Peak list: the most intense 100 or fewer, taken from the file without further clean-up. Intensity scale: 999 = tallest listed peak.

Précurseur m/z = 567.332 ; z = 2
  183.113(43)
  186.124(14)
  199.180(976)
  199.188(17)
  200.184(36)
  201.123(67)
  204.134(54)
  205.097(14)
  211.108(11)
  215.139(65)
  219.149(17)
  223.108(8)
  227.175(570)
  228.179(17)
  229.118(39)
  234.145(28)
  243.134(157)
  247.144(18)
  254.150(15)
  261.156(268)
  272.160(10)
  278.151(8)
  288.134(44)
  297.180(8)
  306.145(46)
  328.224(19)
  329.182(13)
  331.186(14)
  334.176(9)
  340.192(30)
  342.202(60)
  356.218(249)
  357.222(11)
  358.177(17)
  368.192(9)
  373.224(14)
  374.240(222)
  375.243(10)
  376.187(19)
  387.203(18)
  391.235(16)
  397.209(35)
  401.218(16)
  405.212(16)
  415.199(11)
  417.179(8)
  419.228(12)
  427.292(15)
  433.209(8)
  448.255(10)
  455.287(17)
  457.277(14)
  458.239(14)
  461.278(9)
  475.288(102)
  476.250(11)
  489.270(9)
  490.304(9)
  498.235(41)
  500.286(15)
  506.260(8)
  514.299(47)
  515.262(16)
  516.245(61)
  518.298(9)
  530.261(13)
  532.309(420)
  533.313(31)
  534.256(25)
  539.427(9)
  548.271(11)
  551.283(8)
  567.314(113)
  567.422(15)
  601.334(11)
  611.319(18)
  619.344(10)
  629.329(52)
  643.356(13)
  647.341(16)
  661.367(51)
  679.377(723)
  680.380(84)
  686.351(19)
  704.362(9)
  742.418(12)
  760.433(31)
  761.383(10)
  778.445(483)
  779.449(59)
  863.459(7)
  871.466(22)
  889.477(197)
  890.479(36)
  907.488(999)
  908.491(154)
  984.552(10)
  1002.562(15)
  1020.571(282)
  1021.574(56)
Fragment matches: y2-H2O = 186.124 | a2 = 199.180 | a2 iso1 = 200.184 | int(EV-CO) = 201.123 | y2 = 204.134 | int(FG) = 205.097 | int(EV-H2O) = 211.108 | int(TL) = 215.139 | int(VF-CO) = 219.149 | b2 = 227.175 | b2 iso1 = 228.179 | int(EV) = 229.118 | int(LE) = 243.134 | int(VF) = 247.144 | int(GTL-H2O) = 254.150 | y3 = 261.156 | int(GTL) = 272.160 | int(FGT-H2O) = 288.134 | int(FGT) = 306.145 | a3 = 328.224 | int(GTLG) = 329.182 | y7-H2O^2 = 331.186 | y7^2 = 340.192 | int(LEV) = 342.202 | b3 = 356.218 | b3 iso1 = 357.222 | int(EVF-H2O) = 358.177 | y4 = 374.240 | y4 iso1 = 375.243 | int(EVF) = 376.187 | int(VFGT) = 405.212 | int(FGTL) = 419.228 | a4 = 427.292 | int(EVFG) = 433.209 | b4 = 455.287 | y5-H2O = 457.277 | y5 = 475.288 | int(LEVF) = 489.270 | y6-H2O = 514.299 | y6 = 532.309 | y6 iso1 = 533.313 | y7-H2O = 661.367 | y7 = 679.377 | y7 iso1 = 680.380 | b7-H2O = 742.418 | y8 = 778.445 | y8 iso1 = 779.449 | y9-H2O = 889.477 | y9-H2O iso1 = 890.479 | y9 = 907.488 | y9 iso1 = 908.491 | y10-H2O = 1002.562 | y10 = 1020.571 | y10 iso1 = 1021.574
Rank 1: ILEVFGTLGGK
Confidence: near certain, 99%
Other possibilities: nothing close
Chemical formula: C53H88N12O15 | Theoretical neutral mass: 1132.6492 Da | Matched intensity: 89% | Cleavages seen: 9 of 10 | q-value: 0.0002 | Protein match: Porin domain-containing protein (CT0893, Q8KE01) | Organism: Chlorobaculum tepidum | Precursor neutral mass: 1132.649 Da

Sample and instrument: Sampled organism(s): Chlorobaculum tepidum TLS. Sample conditions: material: extracellular sulfur globules; time: 20 hours post incubation. The protease here was trypsin. Fragmentation technique: HCD.